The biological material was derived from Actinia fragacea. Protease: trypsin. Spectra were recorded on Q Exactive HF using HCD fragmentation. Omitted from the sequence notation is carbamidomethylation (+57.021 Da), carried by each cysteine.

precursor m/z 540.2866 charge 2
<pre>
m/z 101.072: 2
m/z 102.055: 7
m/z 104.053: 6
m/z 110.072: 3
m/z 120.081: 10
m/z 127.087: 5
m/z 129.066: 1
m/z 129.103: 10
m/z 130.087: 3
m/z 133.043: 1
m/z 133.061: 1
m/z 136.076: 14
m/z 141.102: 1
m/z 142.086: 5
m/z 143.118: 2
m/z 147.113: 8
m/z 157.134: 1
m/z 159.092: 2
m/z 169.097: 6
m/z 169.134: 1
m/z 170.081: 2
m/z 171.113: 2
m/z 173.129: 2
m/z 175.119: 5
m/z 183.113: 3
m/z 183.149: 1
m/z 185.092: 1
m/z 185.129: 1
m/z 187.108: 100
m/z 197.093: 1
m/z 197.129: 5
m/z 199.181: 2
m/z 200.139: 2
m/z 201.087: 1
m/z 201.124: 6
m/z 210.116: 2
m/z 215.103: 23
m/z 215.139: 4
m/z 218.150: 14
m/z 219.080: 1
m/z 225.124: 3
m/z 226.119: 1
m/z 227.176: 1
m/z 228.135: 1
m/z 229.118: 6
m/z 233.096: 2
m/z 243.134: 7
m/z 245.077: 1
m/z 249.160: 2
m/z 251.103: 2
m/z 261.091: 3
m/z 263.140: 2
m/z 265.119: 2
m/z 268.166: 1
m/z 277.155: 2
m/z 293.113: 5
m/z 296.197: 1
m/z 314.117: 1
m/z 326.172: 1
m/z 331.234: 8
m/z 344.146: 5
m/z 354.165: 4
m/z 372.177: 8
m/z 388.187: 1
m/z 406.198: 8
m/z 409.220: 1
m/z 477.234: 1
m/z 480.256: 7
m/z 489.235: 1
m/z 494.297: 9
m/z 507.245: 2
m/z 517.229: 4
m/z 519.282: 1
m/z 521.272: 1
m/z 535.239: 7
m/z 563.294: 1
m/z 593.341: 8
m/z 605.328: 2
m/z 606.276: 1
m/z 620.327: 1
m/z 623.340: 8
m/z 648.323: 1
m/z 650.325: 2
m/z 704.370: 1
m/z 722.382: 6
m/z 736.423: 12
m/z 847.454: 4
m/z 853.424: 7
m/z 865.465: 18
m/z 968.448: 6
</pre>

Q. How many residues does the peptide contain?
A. The peptide is 9 residues long.

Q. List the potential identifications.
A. DVELEYIAK
Assignment confidence: 0.99

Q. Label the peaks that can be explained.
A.
mz,ion
147.11,y1
218.15,y2
331.23,y3
494.30,y4
623.34,y5
736.42,y6
865.47,y7
215.10,b2
344.15,b3
129.10,y1-H2O
130.09,y1-NH3
200.14,y2-H2O
201.12,y2-NH3
605.33,y5-H2O
847.45,y7-H2O
197.09,b2-H2O
187.11,a2
157.13,int. IA-CO
185.13,int. IA
215.14,int. EL-CO
225.12,int. EL-H2O
229.12,int. VE
243.13,int. EL
249.16,int. YI-CO
265.12,int. EY-CO
277.16,int. YI
293.11,int. EY
354.17,int. ELE-H2O
372.18,int. ELE
388.19,int. LEY-H2O
406.20,int. LEY
477.23,int. EYIA
519.28,int. LEYI
535.24,int. ELEY
102.06,Imm-E
136.08,Imm-Y